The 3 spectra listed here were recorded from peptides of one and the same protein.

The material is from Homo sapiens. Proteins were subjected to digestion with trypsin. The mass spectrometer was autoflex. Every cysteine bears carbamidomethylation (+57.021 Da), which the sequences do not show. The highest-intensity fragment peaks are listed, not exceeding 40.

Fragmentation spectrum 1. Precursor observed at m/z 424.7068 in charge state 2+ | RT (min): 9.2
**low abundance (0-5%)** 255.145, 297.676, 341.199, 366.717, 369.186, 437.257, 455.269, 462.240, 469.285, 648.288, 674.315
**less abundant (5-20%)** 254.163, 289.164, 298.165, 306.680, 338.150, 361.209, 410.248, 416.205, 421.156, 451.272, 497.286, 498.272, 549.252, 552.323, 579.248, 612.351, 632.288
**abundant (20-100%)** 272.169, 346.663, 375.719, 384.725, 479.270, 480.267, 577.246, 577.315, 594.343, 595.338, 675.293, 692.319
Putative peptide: GVPRS[+79.9663]PR
Est. probability: 99%
Annotated peaks: y2-NH3 = 255.145; y2 = 272.169; y5-H3PO4²⁺ = 297.676; y5-NH3²⁺ = 338.150; y5²⁺ = 346.663; parent-H3PO4²⁺ = 375.719; b4 = 410.248; y3-H2O = 421.156; b5-H3PO4 = 479.270; y4-H3PO4 = 497.286; a5 = 549.252; b5 = 577.246; y5-H3PO4 = 594.343; y5-H2O = 674.315; y5-NH3 = 675.293; y5 = 692.319

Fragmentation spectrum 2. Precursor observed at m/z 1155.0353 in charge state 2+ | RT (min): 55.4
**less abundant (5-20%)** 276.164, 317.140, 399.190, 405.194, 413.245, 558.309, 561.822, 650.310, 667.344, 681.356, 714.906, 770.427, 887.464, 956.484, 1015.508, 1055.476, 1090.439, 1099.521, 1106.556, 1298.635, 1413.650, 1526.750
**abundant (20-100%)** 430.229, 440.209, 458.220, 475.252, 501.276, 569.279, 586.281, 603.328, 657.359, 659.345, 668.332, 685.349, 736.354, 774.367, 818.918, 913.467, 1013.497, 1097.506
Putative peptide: SEGALQVLDGEVGS[+79.9663]LDGTPQTR
Est. probability: 99%
Annotated peaks: y2 = 276.164; a5 = 430.229; b5-H2O = 440.209; b5 = 458.220; y4 = 501.276; b6 = 586.281; y6 = 659.345; b7-H2O = 667.344; b7-NH3 = 668.332; b7 = 685.349; y7 = 774.367; y8 = 887.464; b9 = 913.467; y9-H3PO4 = 956.484; y10-H3PO4 = 1013.497; b11 = 1099.521; y13-H3PO4 = 1298.635; y14-H3PO4 = 1413.650; y15-H3PO4 = 1526.750

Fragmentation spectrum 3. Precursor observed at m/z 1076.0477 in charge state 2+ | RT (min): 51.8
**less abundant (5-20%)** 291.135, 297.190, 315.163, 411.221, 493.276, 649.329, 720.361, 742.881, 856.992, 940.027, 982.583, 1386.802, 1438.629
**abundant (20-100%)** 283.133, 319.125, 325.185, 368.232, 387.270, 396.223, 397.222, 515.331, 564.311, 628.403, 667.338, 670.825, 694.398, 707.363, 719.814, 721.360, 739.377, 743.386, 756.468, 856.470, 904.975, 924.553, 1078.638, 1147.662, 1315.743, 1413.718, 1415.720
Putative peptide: SSPAPNLAPAS[+79.9663]PGPAQLQLVR
Est. probability: 99%
Annotated peaks: internal PNL = 325.185; y3 = 387.270; internal APNL = 396.223; internal PAPNL = 493.276; y4 = 515.331; internal PAPNLA = 564.311; y5 = 628.403; b7-H2O = 649.329; b7 = 667.338; y13²⁺ = 707.363; b8-H2O = 720.361; y14²⁺ = 742.881; y14²⁺ 13C = 743.386; y6 = 756.468; y17²⁺ = 904.975; y8 = 924.553; y19-H3PO4²⁺ = 940.027; y10 = 1078.638; y11-H3PO4 = 1147.662; y13-H3PO4 = 1315.743; y13 = 1413.718

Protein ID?
KN motif and ankyrin repeat domain-containing protein 3 (KANK3, Q6NY19).

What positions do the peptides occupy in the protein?
GVPRSPR (156-162), SSPAPNLAPASPGPAQLQLVR (167-187), SEGALQVLDGEVGSLDGTPQTR (280-301).

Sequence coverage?
50/821 residues (6%).